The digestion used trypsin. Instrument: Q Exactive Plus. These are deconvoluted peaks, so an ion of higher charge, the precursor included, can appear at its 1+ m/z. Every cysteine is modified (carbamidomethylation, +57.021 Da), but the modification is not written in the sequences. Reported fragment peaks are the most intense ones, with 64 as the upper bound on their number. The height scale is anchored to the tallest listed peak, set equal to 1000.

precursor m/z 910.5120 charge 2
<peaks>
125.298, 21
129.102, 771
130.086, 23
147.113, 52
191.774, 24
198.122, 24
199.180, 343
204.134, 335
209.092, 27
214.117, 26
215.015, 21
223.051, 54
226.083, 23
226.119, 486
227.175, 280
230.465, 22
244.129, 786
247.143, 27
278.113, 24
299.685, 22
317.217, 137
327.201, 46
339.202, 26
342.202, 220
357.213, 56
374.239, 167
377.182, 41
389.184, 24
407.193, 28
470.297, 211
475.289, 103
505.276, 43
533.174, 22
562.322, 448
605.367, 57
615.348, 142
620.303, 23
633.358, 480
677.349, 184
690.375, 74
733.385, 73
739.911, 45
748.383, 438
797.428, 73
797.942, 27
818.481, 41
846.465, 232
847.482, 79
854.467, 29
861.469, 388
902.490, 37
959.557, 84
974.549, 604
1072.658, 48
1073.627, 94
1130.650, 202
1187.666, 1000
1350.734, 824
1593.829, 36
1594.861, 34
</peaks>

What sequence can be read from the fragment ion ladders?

The precursor at m/z 910.5120 with charge 2+ has a neutral mass of 1819.009 Da.

y series, C-terminal residue first, counted from water plus a proton (19.018):
y1 147.113: +128.095 = K
y2 204.134: +57.021 = G
y3 317.217: +113.083 = L/I
y4 374.239: +57.022 = G
y5 475.289: +101.050 = T
y6 562.322: +87.033 = S
y7 677.349: +115.027 = D
y8 748.383: +71.034 = A
y9 861.469: +113.086 = L/I
y10 974.549: +113.080 = L/I
y11 1073.627: +99.078 = V
y12 1130.650: +57.023 = G
y13 1187.666: +57.016 = G
y14 1350.734: +163.068 = Y
Spacing between the final y ion and MH+: 469.28 = a stretch that the mass alone does not identify

With a proton (1.007) as the starting point, the b ladder from the N-terminus reads:
b2 227.175: +226.168 = tentatively L/I + L/I
b3 342.202: +115.027 = D
b4 470.297: +128.095 = K
b5 633.358: +163.061 = Y
b6 690.375: +57.017 = G
b? 846.465: +156.090 = a gap that may be R, or G + V (this step gives no order)
b? 959.557: +113.092 = L/I
b? 1072.658: +113.101 = L/I

From these steps alone: [226.168 Da]DKYGGVLLADSTGLGK. L stands for leucine or isoleucine, which have the same mass.

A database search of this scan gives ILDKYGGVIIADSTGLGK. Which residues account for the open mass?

226.168 = IL (calculated 226.168)
Whole peptide: calculated 1819.009 Da, measured 1819.009.

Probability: 99%
Ions assigned: y1 +K at 147.113, y2 +G at 204.134, y3 +L at 317.217, y4 +G at 374.239, y5 +T at 475.289, y6 +S at 562.322, y7 +D at 677.349, y8 +A at 748.383, y9 +I at 861.469, y10 +I at 974.549, y11 +V at 1073.627, y12 +G at 1130.650, y13 +G at 1187.666, y14 +Y at 1350.734, y15++ +K at 739.911, y16 +D at 1593.829, y16++ at 797.428, b2 +IL at 227.175, b3 +D at 342.202, b4 +K at 470.297, b5 +Y at 633.358, b6 +G at 690.375, b8 +GV at 846.465, b9 +I at 959.557, b10 +I at 1072.658, y1-H2O at 129.102, y1-NH3 at 130.086, y4-NH3 at 357.213, b5-H2O at 615.348, a2 at 199.180, a5 at 605.367, a8 at 818.481, internal DK at 244.129, internal YGG at 278.113, internal GGVI at 327.201, internal YGGV at 377.182, internal DKY at 407.193